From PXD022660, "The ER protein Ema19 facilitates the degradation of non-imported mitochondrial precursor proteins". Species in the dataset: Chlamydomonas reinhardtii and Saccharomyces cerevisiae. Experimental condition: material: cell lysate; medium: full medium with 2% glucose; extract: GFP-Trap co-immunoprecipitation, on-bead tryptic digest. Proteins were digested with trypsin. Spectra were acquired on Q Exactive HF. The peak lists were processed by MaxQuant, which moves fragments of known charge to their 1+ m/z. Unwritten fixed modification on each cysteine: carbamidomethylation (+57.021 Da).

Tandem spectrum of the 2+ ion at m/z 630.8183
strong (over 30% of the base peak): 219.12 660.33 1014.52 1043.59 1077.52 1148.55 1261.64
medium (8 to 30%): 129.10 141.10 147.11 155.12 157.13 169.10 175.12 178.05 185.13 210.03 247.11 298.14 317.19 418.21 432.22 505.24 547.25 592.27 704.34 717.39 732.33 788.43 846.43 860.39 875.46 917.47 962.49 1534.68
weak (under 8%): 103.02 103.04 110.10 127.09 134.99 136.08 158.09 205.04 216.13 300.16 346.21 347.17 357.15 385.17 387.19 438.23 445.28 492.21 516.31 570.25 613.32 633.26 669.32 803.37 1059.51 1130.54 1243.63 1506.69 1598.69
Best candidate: M[+15.9949]VPAESNAVQAK (99%)
Precursor error: +3.2 ppm | Intensity explained: 29% | Bonds covered: 8 of 11 | Taxon: Saccharomyces cerevisiae | Observed mass: 1259.622 Da
Assignments: 129.10 = y1-H2O, 147.11 = y1, 219.12 = a2, 247.11 = b2, 298.14 = internal PAE, 346.21 = y3, 385.17 = internal PAES, 445.28 = y4, 516.31 = y5, 570.25 = internal PAESNA, 717.39 = y7, 846.43 = y8, 917.47 = y9, 1014.52 = y10